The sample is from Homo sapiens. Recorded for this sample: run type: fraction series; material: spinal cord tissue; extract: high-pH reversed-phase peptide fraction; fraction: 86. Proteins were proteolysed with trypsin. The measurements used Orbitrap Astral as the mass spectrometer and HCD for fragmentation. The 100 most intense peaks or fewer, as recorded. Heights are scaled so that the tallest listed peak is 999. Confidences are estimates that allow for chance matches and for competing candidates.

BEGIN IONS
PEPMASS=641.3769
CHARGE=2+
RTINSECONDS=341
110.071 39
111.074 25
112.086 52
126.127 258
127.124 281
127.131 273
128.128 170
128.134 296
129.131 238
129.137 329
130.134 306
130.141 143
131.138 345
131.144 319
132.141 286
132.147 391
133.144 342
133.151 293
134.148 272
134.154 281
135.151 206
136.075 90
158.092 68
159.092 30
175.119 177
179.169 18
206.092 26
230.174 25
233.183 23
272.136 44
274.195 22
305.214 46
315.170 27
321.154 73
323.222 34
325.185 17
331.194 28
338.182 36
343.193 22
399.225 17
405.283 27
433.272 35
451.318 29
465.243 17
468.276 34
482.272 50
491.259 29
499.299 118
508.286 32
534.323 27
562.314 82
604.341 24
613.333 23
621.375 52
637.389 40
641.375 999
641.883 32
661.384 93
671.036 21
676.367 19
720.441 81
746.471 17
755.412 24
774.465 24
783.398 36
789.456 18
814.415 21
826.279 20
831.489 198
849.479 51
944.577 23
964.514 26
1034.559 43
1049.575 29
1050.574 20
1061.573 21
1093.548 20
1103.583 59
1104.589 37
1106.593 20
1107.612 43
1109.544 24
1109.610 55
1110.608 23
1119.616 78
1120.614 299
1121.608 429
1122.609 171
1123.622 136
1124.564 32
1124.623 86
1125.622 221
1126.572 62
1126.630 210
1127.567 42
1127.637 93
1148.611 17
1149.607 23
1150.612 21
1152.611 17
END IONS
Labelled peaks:
- 175.119: y1 +R
- 338.182: y2 +Y
- 508.286: y4 +GL
- 621.375: y5 +L
- 720.441: y6 +V
- 849.479: y7 +E
- 433.272: b1 +(+304.21)-Q
- 562.314: b2 +E
- 661.384: b3 +V
- 774.465: b4 +L
- 831.489: b5 +G
- 944.577: b6 +L
- 158.092: y1-17
- 321.154: y2-17
- 491.259: y4-17
- 604.341: y5-17
- 405.283: a1
- 534.323: a2
- 746.471: a4
- 641.375: prec^2
- 399.225: int. EVLG
- 112.086: immonium R-17
- 136.075: immonium Y
- 305.214: cleaved tag
- 126.127: reporter ion
- 127.124: reporter ion
- 127.131: reporter ion
- 128.128: reporter ion
- 128.134: reporter ion
- 129.131: reporter ion
- 129.137: reporter ion
- 130.134: reporter ion
- 130.141: reporter ion
- 131.138: reporter ion
- 131.144: reporter ion
- 132.141: reporter ion
- 132.147: reporter ion
- 133.144: reporter ion
- 133.151: reporter ion
- 134.148: reporter ion
- 134.154: reporter ion
- 135.151: reporter ion
Peptide call: (+304.21)-QEVLGLYR (0.99)
Precursor error: -1.6 ppm
Share of listed intensity explained: 69%
Bond coverage: 7 of 7
Species: Homo sapiens